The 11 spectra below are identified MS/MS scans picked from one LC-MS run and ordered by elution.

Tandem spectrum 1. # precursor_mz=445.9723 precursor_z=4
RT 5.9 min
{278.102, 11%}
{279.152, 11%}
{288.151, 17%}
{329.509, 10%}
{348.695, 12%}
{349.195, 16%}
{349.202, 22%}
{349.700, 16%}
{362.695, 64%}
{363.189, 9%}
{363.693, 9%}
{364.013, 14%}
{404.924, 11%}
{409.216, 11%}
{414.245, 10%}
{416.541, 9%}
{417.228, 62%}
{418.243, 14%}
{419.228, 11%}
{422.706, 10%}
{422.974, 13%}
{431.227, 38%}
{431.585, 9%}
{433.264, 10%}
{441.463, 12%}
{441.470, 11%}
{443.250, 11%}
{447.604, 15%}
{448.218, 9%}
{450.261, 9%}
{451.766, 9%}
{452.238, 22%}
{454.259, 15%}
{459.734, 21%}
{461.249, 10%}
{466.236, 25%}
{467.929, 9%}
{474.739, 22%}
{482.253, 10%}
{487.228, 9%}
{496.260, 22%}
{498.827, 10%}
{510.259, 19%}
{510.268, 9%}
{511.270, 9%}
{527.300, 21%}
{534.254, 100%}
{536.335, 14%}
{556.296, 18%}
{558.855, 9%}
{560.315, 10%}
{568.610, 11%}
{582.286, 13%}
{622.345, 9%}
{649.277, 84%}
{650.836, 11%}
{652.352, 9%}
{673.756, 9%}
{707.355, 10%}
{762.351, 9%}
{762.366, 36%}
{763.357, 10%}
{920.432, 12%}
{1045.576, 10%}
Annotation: 534.25 -> y4, 649.28 -> y5, 762.37 -> y6, 920.43 -> y8, 362.70 -> b7^2+, 431.23 -> b8^2+, 474.74 -> b9^2+, 510.26 -> b10^2+, 416.54 -> b12^3+, 482.25 -> b4-17, 707.36 -> b7-17, 422.71 -> b8-17^2+, 466.24 -> b9-17^2+, 441.47 -> precursor-18^4+, 409.22 -> int(HSAL)
Putative peptide: RGREPGAHSALDTREE - 0.90
Calculated mass: 1779.8612 Da; Precursor mass error: -0.6 ppm; Intensity explained: 41%; Precursor neutral mass: 1779.860 Da; Stretches of unproven order: R1-A7, T13-E16

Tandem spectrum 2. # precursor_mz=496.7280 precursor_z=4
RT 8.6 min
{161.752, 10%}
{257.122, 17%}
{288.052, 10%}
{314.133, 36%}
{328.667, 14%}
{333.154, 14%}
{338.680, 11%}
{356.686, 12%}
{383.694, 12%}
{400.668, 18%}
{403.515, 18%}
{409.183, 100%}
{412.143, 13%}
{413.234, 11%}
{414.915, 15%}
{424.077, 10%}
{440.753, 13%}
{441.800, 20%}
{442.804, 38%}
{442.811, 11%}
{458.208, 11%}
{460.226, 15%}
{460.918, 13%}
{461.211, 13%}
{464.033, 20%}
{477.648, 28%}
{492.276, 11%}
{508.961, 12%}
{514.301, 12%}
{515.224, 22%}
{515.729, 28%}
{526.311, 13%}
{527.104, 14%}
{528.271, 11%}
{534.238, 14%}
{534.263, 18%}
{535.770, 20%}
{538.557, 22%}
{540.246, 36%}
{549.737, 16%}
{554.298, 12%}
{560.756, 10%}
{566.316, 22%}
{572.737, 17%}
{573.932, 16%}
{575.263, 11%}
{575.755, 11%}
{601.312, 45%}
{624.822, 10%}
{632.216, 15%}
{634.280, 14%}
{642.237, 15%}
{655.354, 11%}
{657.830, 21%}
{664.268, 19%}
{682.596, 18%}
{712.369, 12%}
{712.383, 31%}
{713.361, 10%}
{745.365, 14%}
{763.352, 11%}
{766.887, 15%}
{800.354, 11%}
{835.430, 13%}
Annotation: 257.12 -> y2, 526.31 -> y4, 655.35 -> y5, 712.37 -> y6, 356.69 -> y6^2+, 409.18 -> b7^2+, 515.22 -> b9^2+, 575.26 -> y10-18^2+, 575.76 -> y10-17^2+, 314.13 -> b3-18, 400.67 -> b7-17^2+, 642.24 -> int(PDNEGE)
Putative peptide: HGHQELDPDNEGELRHT - 0.90
Calculated mass: 1982.8831 Da; Precursor mass error: -0.1 ppm; Intensity explained: 25%; Precursor neutral mass: 1982.883 Da; Stretches of unproven order: H1-D7, P8-D9, N10-E11, L14-R15, H16-T17

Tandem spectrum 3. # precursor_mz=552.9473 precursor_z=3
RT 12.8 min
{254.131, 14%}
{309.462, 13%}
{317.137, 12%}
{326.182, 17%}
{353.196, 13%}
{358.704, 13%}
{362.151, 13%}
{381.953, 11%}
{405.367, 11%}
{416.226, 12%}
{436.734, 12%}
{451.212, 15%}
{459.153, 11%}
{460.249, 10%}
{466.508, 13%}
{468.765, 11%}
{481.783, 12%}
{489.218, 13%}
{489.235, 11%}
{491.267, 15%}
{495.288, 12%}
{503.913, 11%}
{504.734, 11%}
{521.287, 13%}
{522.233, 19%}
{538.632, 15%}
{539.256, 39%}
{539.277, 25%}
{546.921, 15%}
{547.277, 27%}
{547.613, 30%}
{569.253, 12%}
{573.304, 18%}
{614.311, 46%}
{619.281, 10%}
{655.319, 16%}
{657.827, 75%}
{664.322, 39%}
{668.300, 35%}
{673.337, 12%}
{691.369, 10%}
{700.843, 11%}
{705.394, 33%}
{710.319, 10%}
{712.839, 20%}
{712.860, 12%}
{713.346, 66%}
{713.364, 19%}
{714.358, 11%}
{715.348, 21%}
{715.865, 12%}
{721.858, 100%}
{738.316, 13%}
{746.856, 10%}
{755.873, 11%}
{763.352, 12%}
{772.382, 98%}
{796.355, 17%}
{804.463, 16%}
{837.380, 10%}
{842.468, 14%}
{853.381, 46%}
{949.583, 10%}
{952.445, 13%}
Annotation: 539.26 -> y5, 668.30 -> y6, 796.36 -> y8, 853.38 -> y9, 952.45 -> y10, 614.31 -> y12^2+, 657.83 -> y13^2+, 721.86 -> y14^2+, 772.38 -> y15^2+, 705.39 -> b6, 353.20 -> b6^2+, 804.46 -> b7, 522.23 -> y5-17, 712.86 -> y14-18^2+, 713.35 -> y14-17^2+, 547.28 -> precursor-17^3+, 547.61 -> precursor-17^3+ iso1, 713.36 -> y14-18^2+ iso1
Putative peptide: LTQSKFVGGAENTAHP - 0.99
Calculated mass: 1655.8267 Da; Precursor mass error: -4.0 ppm; Intensity explained: 53%; Precursor neutral mass: 1655.820 Da; Stretches of unproven order: K5-F6, G9-A10, N12-P16

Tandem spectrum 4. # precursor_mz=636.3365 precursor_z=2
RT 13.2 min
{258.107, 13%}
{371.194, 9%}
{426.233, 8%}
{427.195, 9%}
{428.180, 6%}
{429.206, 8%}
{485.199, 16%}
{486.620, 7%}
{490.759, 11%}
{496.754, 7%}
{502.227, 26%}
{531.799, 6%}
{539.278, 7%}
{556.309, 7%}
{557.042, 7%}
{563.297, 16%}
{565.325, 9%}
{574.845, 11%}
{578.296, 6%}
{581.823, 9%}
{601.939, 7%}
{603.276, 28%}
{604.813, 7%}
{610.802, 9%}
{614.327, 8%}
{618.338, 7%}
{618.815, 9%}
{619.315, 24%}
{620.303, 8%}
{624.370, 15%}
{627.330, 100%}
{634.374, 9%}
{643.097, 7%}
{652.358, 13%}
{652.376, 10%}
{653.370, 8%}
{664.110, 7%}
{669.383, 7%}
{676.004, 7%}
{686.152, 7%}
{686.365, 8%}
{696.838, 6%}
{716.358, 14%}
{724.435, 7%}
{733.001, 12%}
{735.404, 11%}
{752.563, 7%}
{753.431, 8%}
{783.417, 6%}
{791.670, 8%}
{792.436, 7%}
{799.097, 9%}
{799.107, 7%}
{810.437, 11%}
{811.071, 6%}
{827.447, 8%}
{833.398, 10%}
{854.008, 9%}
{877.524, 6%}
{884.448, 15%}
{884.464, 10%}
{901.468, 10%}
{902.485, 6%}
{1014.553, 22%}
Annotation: 502.23 -> y5, 603.28 -> y6, 716.36 -> y7, 901.47 -> y9, 1014.55 -> y10, 258.11 -> b2, 371.19 -> b3, 556.31 -> b5, 669.38 -> b6, 827.45 -> b8, 563.30 -> b11^2+, 427.20 -> y4-18, 428.18 -> y4-17, 485.20 -> y5-17, 884.45 -> y9-17, 539.28 -> b5-17, 652.36 -> b6-17, 810.44 -> b8-17, 627.33 -> precursor-18^2+
Putative peptide: QELGKLTGPSNQ - 0.99
Calculated mass: 1270.6517 Da; Precursor mass error: +5.3 ppm; Intensity explained: 47%; Precursor neutral mass: 1270.658 Da; Stretches of unproven order: Q1-E2, G4-K5, P9-N11

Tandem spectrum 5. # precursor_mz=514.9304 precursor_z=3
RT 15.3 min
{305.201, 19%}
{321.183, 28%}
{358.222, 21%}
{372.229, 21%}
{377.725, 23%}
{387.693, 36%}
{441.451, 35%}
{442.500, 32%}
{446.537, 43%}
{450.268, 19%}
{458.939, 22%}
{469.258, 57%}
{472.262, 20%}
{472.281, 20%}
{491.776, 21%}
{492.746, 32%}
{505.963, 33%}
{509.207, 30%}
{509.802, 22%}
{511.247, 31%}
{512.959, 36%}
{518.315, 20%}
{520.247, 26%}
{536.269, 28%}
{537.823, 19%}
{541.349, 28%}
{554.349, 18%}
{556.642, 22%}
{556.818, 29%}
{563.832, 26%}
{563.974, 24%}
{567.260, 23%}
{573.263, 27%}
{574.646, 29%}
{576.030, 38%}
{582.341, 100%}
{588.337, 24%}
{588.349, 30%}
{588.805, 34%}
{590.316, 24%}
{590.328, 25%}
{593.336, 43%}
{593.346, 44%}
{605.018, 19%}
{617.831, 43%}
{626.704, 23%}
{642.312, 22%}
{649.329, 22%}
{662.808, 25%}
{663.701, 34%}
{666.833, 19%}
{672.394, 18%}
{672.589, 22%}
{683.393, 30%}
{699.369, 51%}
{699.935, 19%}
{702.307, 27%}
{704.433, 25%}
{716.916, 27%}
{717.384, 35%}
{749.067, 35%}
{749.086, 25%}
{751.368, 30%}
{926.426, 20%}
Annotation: 588.34 -> y5, 717.38 -> y6, 469.26 -> b4, 582.34 -> b5, 642.31 -> b11^2+, 699.37 -> y6-18, 554.35 -> a5
Putative peptide: RSPQLEDEAKELQ - 0.90
Calculated mass: 1541.7686 Da; Precursor mass error: +0.5 ppm; Intensity explained: 17%; Precursor neutral mass: 1541.769 Da; Stretches of unproven order: R1-Q4, E6-D7, A9-E11, L12-Q13

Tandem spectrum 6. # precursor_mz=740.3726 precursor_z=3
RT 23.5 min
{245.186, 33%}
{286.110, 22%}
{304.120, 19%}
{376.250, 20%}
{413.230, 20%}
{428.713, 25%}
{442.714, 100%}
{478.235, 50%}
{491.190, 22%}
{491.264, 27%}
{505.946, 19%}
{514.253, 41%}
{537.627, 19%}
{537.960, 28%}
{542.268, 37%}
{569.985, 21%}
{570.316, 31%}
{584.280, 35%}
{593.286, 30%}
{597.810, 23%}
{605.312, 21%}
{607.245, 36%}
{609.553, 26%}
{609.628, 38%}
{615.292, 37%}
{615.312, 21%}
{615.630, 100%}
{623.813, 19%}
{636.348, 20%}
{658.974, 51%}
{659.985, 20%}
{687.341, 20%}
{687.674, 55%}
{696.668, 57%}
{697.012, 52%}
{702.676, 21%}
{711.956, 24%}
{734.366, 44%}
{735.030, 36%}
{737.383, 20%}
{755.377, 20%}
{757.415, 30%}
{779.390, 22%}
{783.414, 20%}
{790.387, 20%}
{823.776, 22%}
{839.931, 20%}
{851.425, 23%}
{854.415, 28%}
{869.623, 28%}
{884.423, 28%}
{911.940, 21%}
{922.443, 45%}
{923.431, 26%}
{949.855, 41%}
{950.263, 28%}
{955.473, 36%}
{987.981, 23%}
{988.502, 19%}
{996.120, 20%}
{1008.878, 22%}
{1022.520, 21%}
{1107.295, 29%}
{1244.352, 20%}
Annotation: 245.19 -> y2, 737.38 -> y6, 851.43 -> y7, 542.27 -> b5, 755.38 -> b8, 884.42 -> b9, 442.71 -> b9^2+, 955.47 -> b10, 478.24 -> b10^2+, 922.44 -> b19^2+, 987.98 -> b20^2+, 623.81 -> y12-18^2+, 923.43 -> y19-18^2+, 584.28 -> b13-17^2+, 734.37 -> precursor-18^3+
Putative peptide: AQRADVGGEAAGTAINHSHMLL - 0.90
Calculated mass: 2218.0913 Da; Precursor mass error: +2.1 ppm; Intensity explained: 28%; Precursor neutral mass: 2218.096 Da; Stretches of unproven order: A1-D5, V6-G8, A11-I15, H17-H19

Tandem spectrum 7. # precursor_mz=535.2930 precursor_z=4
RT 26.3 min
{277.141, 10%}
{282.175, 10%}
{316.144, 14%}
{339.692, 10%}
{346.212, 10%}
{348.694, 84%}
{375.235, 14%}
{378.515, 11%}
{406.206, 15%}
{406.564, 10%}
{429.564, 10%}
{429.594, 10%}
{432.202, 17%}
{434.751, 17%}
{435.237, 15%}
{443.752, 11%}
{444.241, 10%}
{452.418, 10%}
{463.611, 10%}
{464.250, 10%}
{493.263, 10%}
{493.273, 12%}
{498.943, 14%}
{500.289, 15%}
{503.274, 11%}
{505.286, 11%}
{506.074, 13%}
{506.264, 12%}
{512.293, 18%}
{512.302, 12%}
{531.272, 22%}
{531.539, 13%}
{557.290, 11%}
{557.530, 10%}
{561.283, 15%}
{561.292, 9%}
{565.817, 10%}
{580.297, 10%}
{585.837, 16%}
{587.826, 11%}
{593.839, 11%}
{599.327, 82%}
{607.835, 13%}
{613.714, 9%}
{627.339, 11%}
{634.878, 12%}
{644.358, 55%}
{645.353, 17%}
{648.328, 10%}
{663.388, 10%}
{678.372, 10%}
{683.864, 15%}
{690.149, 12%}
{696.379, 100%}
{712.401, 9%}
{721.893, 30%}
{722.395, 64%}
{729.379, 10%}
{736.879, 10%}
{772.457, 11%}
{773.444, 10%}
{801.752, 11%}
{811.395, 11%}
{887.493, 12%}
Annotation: 375.24 -> y3, 512.29 -> y4, 599.33 -> y5, 696.38 -> y6, 348.69 -> y6^2+, 811.40 -> y7, 406.21 -> y7^2+, 506.26 -> y9^2+, 683.86 -> y12^2+, 498.94 -> y13^3+, 432.20 -> b4, 531.27 -> b5, 644.36 -> b6, 772.46 -> b7, 443.75 -> b8^2+, 500.29 -> b9^2+, 607.84 -> b11^2+, 721.89 -> b13^2+, 678.37 -> b18^3+, 339.69 -> y6-18^2+, 561.29 -> y10-18^2+, 627.34 -> b6-17, 434.75 -> b8-18^2+, 435.24 -> b8-17^2+, 503.27 -> a5
Putative peptide: GRMSVLKNLQSLDPSHRIS - 0.99
Calculated mass: 2137.1426 Da; Precursor mass error: +0.1 ppm; Intensity explained: 56%; Precursor neutral mass: 2137.143 Da; Stretches of unproven order: G1-S4, R17-I18

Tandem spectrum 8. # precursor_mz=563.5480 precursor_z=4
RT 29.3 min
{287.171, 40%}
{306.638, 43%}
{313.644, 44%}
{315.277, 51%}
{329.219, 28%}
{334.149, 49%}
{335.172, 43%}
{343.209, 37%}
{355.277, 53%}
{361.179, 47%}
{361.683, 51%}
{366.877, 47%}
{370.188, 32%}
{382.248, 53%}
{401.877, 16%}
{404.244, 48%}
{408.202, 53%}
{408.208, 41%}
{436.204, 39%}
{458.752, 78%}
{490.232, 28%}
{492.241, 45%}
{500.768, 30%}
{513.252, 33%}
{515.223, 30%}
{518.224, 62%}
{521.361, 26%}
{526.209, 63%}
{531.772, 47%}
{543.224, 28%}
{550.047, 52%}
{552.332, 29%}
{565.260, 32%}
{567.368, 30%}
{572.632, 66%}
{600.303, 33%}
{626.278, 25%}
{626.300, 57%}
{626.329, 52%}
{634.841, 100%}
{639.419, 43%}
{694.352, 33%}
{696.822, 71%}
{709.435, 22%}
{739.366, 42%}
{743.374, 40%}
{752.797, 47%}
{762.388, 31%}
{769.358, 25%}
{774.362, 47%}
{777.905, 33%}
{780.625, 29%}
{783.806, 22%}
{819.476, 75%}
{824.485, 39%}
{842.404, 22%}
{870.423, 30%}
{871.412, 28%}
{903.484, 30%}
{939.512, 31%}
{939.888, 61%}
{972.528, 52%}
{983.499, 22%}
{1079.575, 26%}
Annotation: 382.25 -> y3, 567.37 -> y5, 709.44 -> y7, 634.84 -> y12^2+, 408.21 -> b4, 626.28 -> b6, 313.64 -> b6^2+, 739.37 -> b7, 370.19 -> b7^2+, 870.42 -> b8, 983.50 -> b9, 492.24 -> b9^2+, 871.41 -> b17^2+, 626.33 -> y12-17^2+, 361.18 -> b7-18^2+, 531.77 -> b10-18^2+
Putative peptide: RGGHMSLMLPGYNQAAGKLLH - 0.90
Calculated mass: 2250.1514 Da; Precursor mass error: +5.1 ppm; Intensity explained: 25%; Precursor neutral mass: 2250.163 Da; Stretches of unproven order: R1-H4, M5-S6, P10-Q14, L19-H21

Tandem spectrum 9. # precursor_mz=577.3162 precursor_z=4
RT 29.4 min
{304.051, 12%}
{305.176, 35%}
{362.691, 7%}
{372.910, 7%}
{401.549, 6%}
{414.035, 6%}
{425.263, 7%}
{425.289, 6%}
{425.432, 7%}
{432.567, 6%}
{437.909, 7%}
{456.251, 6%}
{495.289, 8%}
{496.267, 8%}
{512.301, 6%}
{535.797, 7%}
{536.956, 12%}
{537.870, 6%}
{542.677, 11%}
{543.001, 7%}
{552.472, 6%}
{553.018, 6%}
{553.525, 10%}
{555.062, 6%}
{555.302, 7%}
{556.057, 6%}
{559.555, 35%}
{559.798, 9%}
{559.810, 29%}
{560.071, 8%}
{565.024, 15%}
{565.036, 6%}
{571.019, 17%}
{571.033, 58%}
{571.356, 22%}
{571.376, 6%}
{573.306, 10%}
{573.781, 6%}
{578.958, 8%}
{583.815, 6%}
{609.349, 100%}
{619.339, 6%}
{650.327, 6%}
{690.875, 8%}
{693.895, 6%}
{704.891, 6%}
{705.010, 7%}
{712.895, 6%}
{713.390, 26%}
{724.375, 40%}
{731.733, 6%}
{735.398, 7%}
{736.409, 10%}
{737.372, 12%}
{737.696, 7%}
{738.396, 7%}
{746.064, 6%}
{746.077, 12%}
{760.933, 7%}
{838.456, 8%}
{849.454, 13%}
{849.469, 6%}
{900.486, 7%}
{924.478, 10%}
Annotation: 425.26 -> y3, 609.35 -> y5, 305.18 -> y5^2+, 724.38 -> y6, 362.69 -> y6^2+, 760.93 -> y13^2+, 713.39 -> y19^3+, 559.56 -> y20^4+, 735.40 -> b14^2+, 849.45 -> b16^2+, 619.34 -> b12-17^2+, 559.81 -> y20^4+ iso1
Putative peptide: APSGRMSVLKNLQSLDPSHRI - 0.90
Calculated mass: 2305.2325 Da; Precursor mass error: +1.4 ppm; Intensity explained: 40%; Precursor neutral mass: 2305.236 Da; Stretches of unproven order: S3-V8, L9-S14, P17-S18, H19-I21

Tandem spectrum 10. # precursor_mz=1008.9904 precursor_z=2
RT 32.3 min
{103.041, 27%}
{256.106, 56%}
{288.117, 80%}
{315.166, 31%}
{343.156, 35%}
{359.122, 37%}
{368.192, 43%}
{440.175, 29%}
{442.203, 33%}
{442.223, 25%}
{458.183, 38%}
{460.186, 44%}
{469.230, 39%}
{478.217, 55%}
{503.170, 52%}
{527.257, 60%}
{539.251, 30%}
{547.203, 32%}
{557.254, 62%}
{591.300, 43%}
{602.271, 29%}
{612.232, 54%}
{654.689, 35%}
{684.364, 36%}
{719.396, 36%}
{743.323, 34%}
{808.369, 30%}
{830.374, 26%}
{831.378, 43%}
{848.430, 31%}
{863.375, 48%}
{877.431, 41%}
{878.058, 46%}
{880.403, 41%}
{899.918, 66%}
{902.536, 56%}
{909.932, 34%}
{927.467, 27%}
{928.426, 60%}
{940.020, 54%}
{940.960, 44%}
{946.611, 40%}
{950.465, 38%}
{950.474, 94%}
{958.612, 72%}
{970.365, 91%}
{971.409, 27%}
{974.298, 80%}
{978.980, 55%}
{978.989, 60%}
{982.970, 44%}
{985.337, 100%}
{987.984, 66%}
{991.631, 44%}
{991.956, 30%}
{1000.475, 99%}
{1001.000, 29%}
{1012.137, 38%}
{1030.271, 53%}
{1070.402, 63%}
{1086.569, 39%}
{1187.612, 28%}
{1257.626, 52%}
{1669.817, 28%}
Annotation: 478.22 -> y4, 591.30 -> y5, 719.40 -> y6, 848.43 -> y7, 1187.61 -> y10, 909.93 -> y16^2+, 442.22 -> b5, 557.25 -> b6, 743.32 -> b7, 830.37 -> b8, 1257.63 -> y11-17, 950.47 -> y17-18^2+, 539.25 -> b6-18, 940.96 -> b17-17^2+, 1000.48 -> precursor-17^2+, 359.12 -> int(GGED), 469.23 -> int(PIEE)
Putative peptide: VVGGEDWSPIEEKIETQT - 0.99
Calculated mass: 2015.9688 Da; Precursor mass error: -1.2 ppm; Intensity explained: 24%; Precursor neutral mass: 2015.966 Da; Stretches of unproven order: G3-E5, P9-E11, E15-T18

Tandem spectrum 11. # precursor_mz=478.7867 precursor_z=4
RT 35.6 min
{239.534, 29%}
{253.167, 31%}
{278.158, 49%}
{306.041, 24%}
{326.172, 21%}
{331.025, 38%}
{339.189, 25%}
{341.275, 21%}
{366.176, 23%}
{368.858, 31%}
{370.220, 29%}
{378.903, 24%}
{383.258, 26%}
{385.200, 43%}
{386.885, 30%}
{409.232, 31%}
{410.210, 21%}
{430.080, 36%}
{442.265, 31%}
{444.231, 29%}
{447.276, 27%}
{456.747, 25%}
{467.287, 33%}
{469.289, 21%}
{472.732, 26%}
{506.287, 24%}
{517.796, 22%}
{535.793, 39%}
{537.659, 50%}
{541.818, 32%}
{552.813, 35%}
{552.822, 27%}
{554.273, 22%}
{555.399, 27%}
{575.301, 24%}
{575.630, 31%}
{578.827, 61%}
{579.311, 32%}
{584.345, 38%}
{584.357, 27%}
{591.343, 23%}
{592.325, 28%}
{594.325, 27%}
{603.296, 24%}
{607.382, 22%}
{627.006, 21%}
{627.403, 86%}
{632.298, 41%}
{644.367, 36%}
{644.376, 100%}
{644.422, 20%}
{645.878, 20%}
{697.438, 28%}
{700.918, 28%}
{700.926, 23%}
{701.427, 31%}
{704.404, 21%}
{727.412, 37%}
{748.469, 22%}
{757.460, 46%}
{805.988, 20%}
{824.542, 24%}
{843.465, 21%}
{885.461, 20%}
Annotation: 704.40 -> y6, 644.38 -> y12^2+, 700.92 -> y13^2+, 757.46 -> y14^2+, 805.99 -> y15^2+, 537.66 -> y15^3+, 444.23 -> y8-17^2+, 578.83 -> y11-18^2+, 607.38 -> b6-18, 442.27 -> int(KEAI)
Putative peptide: SLTPLIIAAKEAIKNSSR - 0.90
Calculated mass: 1911.1153 Da; Precursor mass error: +1.2 ppm; Intensity explained: 20%; Precursor neutral mass: 1911.118 Da; Stretches of unproven order: S1-T3, I7-A12, I13-R18

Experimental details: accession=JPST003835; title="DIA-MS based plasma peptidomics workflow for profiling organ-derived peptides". The sample is from Mus musculus. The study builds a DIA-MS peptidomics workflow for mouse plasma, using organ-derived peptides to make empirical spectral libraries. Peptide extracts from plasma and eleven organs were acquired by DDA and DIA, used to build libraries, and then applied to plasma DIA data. The sample: material: hippocampus; extract: endogenous peptide extract. Sample preparation did not include digestion with a protease. Source instrument: timsTOF HT.